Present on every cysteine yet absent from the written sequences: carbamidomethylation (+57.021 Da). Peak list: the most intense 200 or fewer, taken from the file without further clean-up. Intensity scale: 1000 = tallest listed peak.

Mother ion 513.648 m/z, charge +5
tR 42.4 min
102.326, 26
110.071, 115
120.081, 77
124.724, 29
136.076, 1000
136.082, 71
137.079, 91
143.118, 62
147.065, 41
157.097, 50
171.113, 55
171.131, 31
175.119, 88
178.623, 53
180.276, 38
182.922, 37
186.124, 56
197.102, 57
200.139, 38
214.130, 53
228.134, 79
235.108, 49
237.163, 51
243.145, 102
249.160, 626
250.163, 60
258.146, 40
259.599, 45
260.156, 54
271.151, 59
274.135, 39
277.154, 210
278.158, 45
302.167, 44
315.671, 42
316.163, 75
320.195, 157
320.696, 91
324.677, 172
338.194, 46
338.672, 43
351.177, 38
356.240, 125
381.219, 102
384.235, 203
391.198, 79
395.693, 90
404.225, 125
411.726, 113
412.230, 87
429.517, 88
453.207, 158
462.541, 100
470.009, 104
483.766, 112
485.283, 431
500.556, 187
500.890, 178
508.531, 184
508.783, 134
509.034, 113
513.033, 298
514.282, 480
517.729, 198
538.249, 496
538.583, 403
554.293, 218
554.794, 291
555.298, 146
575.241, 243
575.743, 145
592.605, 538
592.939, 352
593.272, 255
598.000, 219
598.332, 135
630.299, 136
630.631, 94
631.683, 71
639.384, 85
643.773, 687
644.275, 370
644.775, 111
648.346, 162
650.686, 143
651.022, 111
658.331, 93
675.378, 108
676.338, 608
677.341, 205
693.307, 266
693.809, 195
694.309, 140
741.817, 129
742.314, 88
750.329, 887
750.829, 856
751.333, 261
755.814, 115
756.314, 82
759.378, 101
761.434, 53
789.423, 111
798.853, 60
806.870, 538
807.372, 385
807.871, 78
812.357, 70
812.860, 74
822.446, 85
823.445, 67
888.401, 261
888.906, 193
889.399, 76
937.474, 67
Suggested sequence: GRGLEYLYLNVHDEDRDDQTR
P(correct): 99%
Alternative assignments: none
Formula: C108H166N34O39
Theoretical neutral mass: 2563.2051 Da
Intensity explained: 70%
Bond coverage: 15 of 20
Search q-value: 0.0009
From protein: Cytoplasmic dynein 1 light intermediate chain 1 (DYNC1LI1, Q9Y6G9)
Fragment ions: {"175.119": "y1", "404.225": "y3", "395.693": "y6^2", "453.207": "y7^2", "517.729": "y8^2", "575.241": "y9^2", "643.773": "y10^2", "429.517": "y10^3", "693.307": "y11^2", "462.541": "y11^3", "750.329": "y12^2", "500.556": "y12^3", "806.870": "y13^2", "538.249": "y13^3", "888.401": "y14^2", "592.605": "y14^3", "630.299": "y15^3", "214.130": "b2", "271.151": "b3", "136.082": "b3^2", "384.235": "b4", "676.338": "b6", "338.672": "b6^2", "789.423": "b7", "741.817": "y12-17^2", "197.102": "b2-17", "658.331": "b6-18", "356.240": "a4", "648.346": "a6", "761.434": "a7", "143.118": "internal GL-28", "171.113": "internal GL", "200.139": "internal LN-28", "228.134": "internal LN", "249.160": "internal YL-28", "277.154": "internal YL", "351.177": "internal NVH", "391.198": "internal YLN", "110.071": "immonium H", "136.076": "immonium Y", "137.079": "immonium Y isotope", "250.163": "internal YL-28 isotope", "278.158": "internal YL isotope", "500.890": "y12^3 isotope", "538.583": "y13^3 isotope", "575.743": "y9^2 isotope", "592.939": "y14^3 isotope", "593.272": "y14^3 2nd isotope", "630.631": "y15^3 isotope", "644.275": "y10^2 isotope", "644.775": "y10^2 2nd isotope", "677.341": "b6 isotope", "693.809": "y11^2 isotope", "694.309": "y11^2 2nd isotope", "742.314": "y12-17^2 isotope", "750.829": "y12^2 isotope", "751.333": "y12^2 2nd isotope", "807.372": "y13^2 isotope", "807.871": "y13^2 2nd isotope", "888.906": "y14^2 isotope"}

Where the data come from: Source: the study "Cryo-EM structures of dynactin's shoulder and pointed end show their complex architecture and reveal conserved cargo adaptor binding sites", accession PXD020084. This sample is of Homo sapiens origin. Purified dynactin crosslinked with BS3, acetone precipitated, reduced, alkylated, Lys-C/trypsin digested; crosslinks enriched by SCX or peptide SEC fractionation; nanoLC on 50 cm EASY-Spray column, Orbitrap Fusion Lumos data-dependent acquisition. Sample details: run type: fraction series; material: purified dynactin complex from brain; treatment: BS3 crosslinking; dose: 1.5 mM BS3; time: 2 hours crosslinking at 4 °C; extract: strong cation exchange crosslink enrichment; fraction: SCX fractions 22-23. The protease used was trypsin. These spectra were measured on Orbitrap Fusion Lumos.